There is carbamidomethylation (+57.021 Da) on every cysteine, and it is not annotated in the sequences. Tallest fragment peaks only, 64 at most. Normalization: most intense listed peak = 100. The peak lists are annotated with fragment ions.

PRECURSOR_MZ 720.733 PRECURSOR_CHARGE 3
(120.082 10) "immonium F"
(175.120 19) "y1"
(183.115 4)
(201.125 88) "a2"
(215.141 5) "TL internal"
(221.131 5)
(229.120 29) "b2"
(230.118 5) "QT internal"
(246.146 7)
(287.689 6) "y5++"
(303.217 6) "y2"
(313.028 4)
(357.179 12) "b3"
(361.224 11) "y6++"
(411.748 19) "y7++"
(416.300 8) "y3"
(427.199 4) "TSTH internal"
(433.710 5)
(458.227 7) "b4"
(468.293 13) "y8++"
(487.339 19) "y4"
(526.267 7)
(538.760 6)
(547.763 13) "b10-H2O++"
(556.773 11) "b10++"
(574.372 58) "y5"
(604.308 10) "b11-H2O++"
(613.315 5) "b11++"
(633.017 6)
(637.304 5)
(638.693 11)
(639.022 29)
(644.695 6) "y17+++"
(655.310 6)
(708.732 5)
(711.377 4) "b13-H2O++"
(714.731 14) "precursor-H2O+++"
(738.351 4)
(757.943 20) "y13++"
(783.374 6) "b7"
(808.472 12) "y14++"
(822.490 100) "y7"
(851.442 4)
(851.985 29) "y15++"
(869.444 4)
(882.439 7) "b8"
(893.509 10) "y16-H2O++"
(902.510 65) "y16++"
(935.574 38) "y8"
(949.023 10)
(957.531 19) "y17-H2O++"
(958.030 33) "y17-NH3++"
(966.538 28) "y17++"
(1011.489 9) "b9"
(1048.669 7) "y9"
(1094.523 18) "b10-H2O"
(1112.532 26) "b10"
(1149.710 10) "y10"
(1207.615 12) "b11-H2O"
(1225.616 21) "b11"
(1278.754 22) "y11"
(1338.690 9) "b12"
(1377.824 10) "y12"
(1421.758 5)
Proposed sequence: DLQTSTHVETLLTFSALKR
Estimated confidence: 99%
Protein: Disintegrin and metalloproteinase domain-containing protein 17 (ADAM17, P78536)
Taxon: Homo sapiens
Observed mass: 2159.177 Da

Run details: Source species: Homo sapiens. Enzyme used for proteolysis: trypsin. Note that fragmentation was by HCD.